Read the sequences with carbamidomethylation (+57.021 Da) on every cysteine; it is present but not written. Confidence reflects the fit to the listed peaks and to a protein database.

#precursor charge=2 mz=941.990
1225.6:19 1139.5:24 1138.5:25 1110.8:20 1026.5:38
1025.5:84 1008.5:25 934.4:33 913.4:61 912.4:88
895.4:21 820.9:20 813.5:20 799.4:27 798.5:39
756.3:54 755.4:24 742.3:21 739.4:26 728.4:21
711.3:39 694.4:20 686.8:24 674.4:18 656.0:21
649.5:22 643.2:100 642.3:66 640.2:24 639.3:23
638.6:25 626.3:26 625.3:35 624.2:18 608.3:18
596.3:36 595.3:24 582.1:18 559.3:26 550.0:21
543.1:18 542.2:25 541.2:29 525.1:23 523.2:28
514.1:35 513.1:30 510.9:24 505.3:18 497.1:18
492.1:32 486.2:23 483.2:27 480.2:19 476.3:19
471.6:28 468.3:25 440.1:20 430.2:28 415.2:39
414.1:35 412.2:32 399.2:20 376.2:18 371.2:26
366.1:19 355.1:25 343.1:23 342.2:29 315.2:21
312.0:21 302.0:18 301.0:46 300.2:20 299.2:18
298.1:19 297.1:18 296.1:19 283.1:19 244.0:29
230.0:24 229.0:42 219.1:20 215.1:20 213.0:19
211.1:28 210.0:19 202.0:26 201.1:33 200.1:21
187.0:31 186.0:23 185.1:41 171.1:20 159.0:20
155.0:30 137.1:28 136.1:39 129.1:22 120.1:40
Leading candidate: EVENSVSLLNSDIANLR(+10)
Probability: 0.99
Modified residues: a heavy SILAC label on R17 | Calculated monoisotopic mass: 1881.9671 Da | Explained intensity: 29% | Bond coverage: 13 of 16 | Protein match: Structural maintenance of chromosomes protein 1 (SMC1, P32908) | Taxon: Saccharomyces cerevisiae | Neutral mass: 1881.965 Da | Order not fixed by the main ion series: E1-V2, E3-S5
Assignments: 912.4 y8 | 1025.5 y9 | 913.4 y8 isotope | 229.0 b2 | 185.1 y1 | 711.3 y6 | 798.5 y7 | 1026.5 y9 isotope | 596.3 y5 | 201.1 a2 | 412.2 y3 | 513.1 y9++ | 541.2 b5-H2O | 211.1 b2-H2O | 483.2 y4 | 559.3 b5 | 1008.5 y9-NH3 | 1138.5 y10 | 640.2 b6-H2O | 728.4 b7-NH3 | 895.4 y8-NH3 | 1225.6 y11 | 298.1 y2

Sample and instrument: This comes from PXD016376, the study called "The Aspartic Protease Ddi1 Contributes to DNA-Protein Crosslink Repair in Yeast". Sample: Saccharomyces cerevisiae. Chromatin pellets in 8 M urea, reduced/alkylated, Benzonase plus LysC then trypsin digestion, C18 desalting; 50 cm C18 nano-LC (nLC1000) on Orbitrap Fusion, HCD/EThcD fragmentation, ion-trap MS/MS, SILAC quantification. Sample details: material: chromatin fraction. enzyme=trypsin. MS/MS on Orbitrap Fusion, fragmentation by HCD. Fragment m/z values are accurate only to about 0.5.